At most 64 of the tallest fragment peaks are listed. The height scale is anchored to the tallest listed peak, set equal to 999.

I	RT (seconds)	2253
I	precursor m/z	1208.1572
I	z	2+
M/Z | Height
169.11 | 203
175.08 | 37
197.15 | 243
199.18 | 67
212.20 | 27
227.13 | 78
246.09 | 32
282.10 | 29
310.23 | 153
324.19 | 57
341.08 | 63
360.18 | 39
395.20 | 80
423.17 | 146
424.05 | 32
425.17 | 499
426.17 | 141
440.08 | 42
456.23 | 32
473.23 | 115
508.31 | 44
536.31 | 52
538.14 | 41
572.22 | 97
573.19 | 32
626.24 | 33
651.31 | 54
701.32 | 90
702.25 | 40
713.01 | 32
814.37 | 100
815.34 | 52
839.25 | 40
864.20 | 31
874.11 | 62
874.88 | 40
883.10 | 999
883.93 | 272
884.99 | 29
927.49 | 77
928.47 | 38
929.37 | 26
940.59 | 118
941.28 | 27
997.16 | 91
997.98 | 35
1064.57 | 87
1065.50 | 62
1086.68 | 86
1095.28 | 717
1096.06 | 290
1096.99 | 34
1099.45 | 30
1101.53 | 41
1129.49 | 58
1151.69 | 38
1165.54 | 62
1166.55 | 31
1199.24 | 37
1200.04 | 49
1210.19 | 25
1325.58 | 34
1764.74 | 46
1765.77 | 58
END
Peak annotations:
175.08 y1
246.09 y2
360.18 y3
473.23 y4
572.22 y5
701.32 y6
814.37 y7
927.49 y8
1064.57 y9
1165.54 y10
1325.58 y11
713.01 y12++
1764.74 y15
883.10 y15++
940.59 y16++
997.16 y17++
1095.28 y19++
1151.69 y20++
227.13 b2
324.19 b3
423.17 b4
536.31 b5
651.31 b6
456.23 y4-NH3
199.18 a2
395.20 a4
508.31 a5
1199.24 parent-H2O++
424.05 b4 M+1
573.19 y5 M+1
702.25 y6 M+1
815.34 y7 M+1
928.47 y8 M+1
1065.50 y9 M+1
1166.55 y10 M+1
1765.77 y15 M+1
Match: LLPVLDPNEVC[Carbamidomethyl]THLLEVLNAR
Assignment confidence: 0.99
Calculated monoisotopic mass: 2414.2992 Da; Intensity explained: 59%; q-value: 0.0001; Protein: CG9273-PA (CG9273, C0MJ04); Protein's organism: Drosophila melanogaster; Neutral mass: 2414.300 Da; Order not fixed by the main ion series: P7-E9

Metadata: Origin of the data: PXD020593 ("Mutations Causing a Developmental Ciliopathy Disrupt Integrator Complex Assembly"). Species listed for the study: Drosophila melanogaster and Homo sapiens. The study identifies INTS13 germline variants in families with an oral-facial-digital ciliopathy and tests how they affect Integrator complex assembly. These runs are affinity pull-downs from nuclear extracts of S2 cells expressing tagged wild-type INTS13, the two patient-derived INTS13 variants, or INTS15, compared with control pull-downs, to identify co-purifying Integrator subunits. Cleavage enzyme: trypsin. Mass spectrometer used: Orbitrap Fusion. MS2 resolution: low (0.5 m/z tolerance).